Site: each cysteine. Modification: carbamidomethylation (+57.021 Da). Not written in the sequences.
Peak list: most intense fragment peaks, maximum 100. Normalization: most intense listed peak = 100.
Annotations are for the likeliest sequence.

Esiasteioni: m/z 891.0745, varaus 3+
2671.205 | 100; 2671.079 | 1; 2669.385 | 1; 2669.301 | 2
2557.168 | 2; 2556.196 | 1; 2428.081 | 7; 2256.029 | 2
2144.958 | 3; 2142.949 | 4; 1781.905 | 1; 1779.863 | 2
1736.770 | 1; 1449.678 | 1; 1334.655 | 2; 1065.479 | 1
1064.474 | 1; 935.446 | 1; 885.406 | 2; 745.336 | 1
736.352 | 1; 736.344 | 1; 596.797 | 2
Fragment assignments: 736.352 y6 | 935.446 y8 +AQ | 1064.474 y9 +E | 596.797 y10++ +K | 1334.655 y12 +AA | 1449.678 y13 +D | 2142.949 y19 | 2256.029 y20 +L | 2428.081 y22 +GD | 2556.196 y23 +K | 745.336 b7 | 1736.770 b16 | 885.406 precursor-NH3+++ | 2671.205 precursor | 1065.479 y9 iso1
Peptide candidates:
#1 DKGDLSENAEYDAAKEAQGMLEMR - 90%
Modifications: none
Theoretical neutral mass: 2670.1901 Da
Explained intensity: 91%
Cleavages seen: 11 of 23
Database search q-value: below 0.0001
Source protein: Transcription elongation factor GreA (greA, A0A3M7LEQ0)
Taxon: Chryseobacterium nematophagum
Precursor neutral mass: 2670.202 Da

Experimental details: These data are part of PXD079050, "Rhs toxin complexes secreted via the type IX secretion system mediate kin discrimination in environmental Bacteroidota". The material is from Chryseobacterium nematophagum. The sample: material: culture supernatant (secreted proteins); genotype: wild type; time: overnight culture; extract: TCA precipitation. Protein digestion was performed with trypsin. Instrument for these spectra: timsTOF HT.